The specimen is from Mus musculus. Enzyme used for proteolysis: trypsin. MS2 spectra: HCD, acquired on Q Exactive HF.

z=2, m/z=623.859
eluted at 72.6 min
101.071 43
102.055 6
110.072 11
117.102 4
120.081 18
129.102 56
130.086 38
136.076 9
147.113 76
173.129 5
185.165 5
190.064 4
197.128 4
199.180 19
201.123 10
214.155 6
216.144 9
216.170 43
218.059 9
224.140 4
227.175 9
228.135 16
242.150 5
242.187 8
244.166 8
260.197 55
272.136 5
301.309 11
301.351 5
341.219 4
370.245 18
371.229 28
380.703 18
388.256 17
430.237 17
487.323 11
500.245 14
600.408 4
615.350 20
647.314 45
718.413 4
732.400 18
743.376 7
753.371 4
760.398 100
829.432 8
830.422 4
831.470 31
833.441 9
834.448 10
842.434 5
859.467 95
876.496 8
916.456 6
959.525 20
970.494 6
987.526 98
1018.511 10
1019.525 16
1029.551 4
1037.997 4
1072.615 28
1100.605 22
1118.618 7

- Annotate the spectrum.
  147.113,y1 +K
260.197,y2 +L
388.256,y3 +Q
487.323,y4 +V
600.408,y5 +L
272.136,b2 +RD
500.245,b4 +VE
647.314,b5 +F
760.398,b6 +L
380.703,b6++
859.467,b7 +V
430.237,b7++
987.526,b8 +Q
1100.605,b9 +L
129.102,y1-H2O
130.086,y1-NH3
242.187,y2-H2O
370.245,y3-H2O
371.229,y3-NH3
743.376,b6-NH3
842.434,b7-NH3
970.494,b8-NH3
732.400,a6
831.470,a7
959.525,a8
1072.615,a9
615.350,precursor-NH3++
214.155,int QL-CO
228.135,int VQ
242.150,int QL
341.219,int LVQ
101.071,immonium Q
102.055,immonium E
120.081,immonium F

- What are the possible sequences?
  RDVEFLVQLK
Match confidence: 99%

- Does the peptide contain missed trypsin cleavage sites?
  1 (after R1).

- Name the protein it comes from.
  Phosphatidylinositol 5-phosphate 4-kinase type-2 gamma (Pip4k2c, Q91XU3), residues 268 to 277.

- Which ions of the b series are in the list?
  b2, b4, b5, b6, b7, b8 and b9.